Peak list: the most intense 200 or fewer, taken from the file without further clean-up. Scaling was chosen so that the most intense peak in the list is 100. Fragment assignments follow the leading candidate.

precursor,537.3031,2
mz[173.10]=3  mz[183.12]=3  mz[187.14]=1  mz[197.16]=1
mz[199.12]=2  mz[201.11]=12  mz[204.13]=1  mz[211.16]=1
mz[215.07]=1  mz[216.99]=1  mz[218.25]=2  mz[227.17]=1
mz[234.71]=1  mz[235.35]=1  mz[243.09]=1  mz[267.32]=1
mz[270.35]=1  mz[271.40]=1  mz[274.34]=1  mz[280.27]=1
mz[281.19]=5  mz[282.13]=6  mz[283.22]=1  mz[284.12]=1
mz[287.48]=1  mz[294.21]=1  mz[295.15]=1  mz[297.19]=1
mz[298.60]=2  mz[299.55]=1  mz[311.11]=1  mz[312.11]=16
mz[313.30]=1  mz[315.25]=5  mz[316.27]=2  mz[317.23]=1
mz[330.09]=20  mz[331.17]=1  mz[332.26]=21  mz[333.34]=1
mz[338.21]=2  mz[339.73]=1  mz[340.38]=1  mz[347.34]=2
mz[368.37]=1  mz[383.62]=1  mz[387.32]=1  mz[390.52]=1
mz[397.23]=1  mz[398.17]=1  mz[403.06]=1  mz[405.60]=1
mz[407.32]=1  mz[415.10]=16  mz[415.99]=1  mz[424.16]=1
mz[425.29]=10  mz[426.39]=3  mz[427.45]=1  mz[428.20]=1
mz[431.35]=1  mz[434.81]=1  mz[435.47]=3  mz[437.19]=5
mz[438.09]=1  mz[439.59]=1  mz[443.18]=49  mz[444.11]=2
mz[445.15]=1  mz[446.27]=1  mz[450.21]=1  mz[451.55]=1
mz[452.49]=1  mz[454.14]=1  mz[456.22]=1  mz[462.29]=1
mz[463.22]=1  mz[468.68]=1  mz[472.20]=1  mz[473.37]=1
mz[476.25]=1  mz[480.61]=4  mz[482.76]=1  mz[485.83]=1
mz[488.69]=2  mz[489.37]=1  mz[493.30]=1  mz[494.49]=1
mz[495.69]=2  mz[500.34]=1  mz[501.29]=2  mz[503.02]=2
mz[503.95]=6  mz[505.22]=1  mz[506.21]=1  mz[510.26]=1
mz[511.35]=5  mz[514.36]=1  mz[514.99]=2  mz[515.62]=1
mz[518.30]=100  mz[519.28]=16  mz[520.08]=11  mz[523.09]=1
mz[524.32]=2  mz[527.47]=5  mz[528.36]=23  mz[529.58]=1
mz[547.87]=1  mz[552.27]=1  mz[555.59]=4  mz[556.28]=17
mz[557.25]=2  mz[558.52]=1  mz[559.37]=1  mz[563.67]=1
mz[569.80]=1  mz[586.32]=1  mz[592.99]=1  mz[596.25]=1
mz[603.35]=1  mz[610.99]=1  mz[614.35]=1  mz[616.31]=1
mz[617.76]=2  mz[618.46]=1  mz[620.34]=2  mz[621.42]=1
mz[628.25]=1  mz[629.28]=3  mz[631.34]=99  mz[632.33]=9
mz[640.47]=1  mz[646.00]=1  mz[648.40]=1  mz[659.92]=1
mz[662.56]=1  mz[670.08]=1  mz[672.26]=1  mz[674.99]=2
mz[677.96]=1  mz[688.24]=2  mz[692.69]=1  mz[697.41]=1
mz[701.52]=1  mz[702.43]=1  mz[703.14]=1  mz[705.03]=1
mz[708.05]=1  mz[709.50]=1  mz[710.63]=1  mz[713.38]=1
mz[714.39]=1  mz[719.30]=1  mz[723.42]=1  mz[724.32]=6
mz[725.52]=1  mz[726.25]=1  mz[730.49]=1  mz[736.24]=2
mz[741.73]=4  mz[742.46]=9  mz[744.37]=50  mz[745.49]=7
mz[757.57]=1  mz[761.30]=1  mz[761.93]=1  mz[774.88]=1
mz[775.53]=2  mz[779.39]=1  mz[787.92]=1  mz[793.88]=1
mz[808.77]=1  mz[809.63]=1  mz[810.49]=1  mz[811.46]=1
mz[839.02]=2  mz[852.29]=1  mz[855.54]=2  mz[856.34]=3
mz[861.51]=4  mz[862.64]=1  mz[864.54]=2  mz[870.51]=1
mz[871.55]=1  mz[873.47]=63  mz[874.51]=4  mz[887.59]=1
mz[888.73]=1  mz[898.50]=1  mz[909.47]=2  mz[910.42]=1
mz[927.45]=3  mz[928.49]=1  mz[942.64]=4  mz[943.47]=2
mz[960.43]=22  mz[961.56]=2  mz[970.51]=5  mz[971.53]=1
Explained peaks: 218.25 y2+ +AK | 332.26 y3+ +N | 518.30 y4+ +W | 631.34 y5+ +I | 744.37 y6+ +I | 873.47 y7+ +E | 437.19 y7++ | 960.43 y8+ +S | 201.11 b2+ +IS | 330.09 b3+ +E | 443.18 b4+ +I | 556.28 b5+ +I | 742.46 b6+ +W | 927.45 b8+ +NA | 315.25 y3-NH3+ | 501.29 y4-NH3+ | 183.12 b2-H2O+ | 312.11 b3-H2O+ | 425.29 b4-H2O+ | 724.32 b6-H2O+ | 173.10 a2+ | 528.36 precursor-H2O++ | 426.39 b4-H2O+ M+1 | 444.11 b4+ M+1 | 519.28 y4+ M+1 | 557.25 b5+ M+1 | 632.33 y5+ M+1 | 745.49 y6+ M+1 | 874.51 y7+ M+1 | 928.49 b8+ M+1 | 961.56 y8+ M+1
Candidate sequences: {"ISEIIWNAK": "confident"}
Mods: none; Formula: C50H80N12O14; Theoretical neutral mass: 1072.5917 Da; Intensity explained: 72%; Backbone bonds with an ion: 8 of 8; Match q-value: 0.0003; Source protein: EF-hand domain-containing protein (OsJ_21706, B9FTS9); Protein positions: 549-557; Neutral mass: 1072.592 Da

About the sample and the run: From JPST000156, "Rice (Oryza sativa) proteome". Sampled organism(s): Oryza sativa. Sample conditions: material: undifferentiated cultured cells; extract: tryptic digest. Proteolytic enzyme: trypsin. These spectra were measured on LTQ Orbitrap. Low-resolution MS/MS; allow 0.5 m/z on fragment masses.